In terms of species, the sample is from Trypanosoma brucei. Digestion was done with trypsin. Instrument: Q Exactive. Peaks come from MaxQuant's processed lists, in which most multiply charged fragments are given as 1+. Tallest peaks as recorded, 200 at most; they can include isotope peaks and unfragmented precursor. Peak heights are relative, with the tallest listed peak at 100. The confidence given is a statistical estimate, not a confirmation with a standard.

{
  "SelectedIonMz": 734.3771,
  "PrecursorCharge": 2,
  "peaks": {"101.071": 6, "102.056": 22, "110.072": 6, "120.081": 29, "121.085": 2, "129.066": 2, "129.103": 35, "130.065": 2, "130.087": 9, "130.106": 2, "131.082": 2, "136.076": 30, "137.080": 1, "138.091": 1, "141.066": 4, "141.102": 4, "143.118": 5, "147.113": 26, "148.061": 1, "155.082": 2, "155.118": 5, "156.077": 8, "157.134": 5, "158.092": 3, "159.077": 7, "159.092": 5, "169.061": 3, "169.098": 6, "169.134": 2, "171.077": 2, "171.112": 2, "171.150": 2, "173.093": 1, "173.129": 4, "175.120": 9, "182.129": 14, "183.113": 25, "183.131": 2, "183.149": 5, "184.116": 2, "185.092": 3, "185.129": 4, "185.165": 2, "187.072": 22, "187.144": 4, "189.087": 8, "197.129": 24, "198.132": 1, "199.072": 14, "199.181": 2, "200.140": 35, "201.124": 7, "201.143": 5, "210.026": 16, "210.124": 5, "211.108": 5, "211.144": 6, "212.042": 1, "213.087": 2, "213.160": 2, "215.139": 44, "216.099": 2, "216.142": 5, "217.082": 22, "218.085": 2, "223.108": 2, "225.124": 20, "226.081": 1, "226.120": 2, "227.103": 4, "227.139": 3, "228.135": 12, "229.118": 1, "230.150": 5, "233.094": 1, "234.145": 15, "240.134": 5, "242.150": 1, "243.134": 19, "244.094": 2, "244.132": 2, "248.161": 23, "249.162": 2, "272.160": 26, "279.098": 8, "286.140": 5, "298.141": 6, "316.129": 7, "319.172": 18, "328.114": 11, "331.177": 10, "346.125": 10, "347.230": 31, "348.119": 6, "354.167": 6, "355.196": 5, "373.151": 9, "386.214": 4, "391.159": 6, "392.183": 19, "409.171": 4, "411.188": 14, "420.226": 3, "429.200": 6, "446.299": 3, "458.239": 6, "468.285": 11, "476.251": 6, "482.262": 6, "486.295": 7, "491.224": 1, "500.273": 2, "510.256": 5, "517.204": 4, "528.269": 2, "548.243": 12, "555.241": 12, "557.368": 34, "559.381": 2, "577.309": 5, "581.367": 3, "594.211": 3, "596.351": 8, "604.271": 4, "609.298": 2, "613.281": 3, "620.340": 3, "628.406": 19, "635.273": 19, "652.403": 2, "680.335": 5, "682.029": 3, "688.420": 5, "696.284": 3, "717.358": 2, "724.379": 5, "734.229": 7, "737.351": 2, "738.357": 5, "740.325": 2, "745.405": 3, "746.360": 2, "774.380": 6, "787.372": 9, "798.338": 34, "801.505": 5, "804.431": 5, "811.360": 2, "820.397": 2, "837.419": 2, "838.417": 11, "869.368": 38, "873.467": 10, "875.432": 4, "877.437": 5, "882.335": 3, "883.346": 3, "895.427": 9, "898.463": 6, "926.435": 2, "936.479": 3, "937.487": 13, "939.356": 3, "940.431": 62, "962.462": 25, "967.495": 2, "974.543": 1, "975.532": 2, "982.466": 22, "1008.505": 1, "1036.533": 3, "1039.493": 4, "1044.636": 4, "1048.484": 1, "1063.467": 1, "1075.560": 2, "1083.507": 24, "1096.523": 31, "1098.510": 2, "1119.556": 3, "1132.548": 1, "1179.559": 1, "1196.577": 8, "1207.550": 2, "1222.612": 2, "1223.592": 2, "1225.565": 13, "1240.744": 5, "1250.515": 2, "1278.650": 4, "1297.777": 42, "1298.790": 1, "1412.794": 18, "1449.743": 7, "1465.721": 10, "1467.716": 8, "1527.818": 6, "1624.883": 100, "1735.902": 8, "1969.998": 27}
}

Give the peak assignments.
* 175.120 = y1 +R
* 319.172 = y3 +GS
* 491.224 = y5 +GN(+0.98)
* 548.243 = y6 +G
* 635.273 = y7 +S
* 798.338 = y8 +Y
* 869.368 = y9 +A
* 982.466 = y10 +L
* 1083.507 = y11 +T
* 1196.577 = y12 +L
* 159.077 = b2 +SA
* 272.160 = b3 +I
* 486.295 = b5 +LT
* 158.092 = y1-NH3
* 391.159 = y8-NH3 2+
* 1179.559 = y12-NH3
* 141.066 = b2-H2O
* 468.285 = b5-H2O
* 581.367 = b6-H2O
* 652.403 = b7-H2O
* 1132.548 = b12-NH3
* 131.082 = a2
* 136.076 = imm. Y
* 137.080 = imm. Y iso1

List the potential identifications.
{"SAILTLAYSGGN(+0.98)GSR": "highly likely, 95%"}

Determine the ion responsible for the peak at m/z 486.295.
The peak at m/z 486.295 is b5: the first 5 residues (SAILT), charge 1+.

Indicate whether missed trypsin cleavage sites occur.
Missed sites: 0.

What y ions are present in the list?
y1, y3, y5, y6, y7, y8, y9, y10, y11 and y12.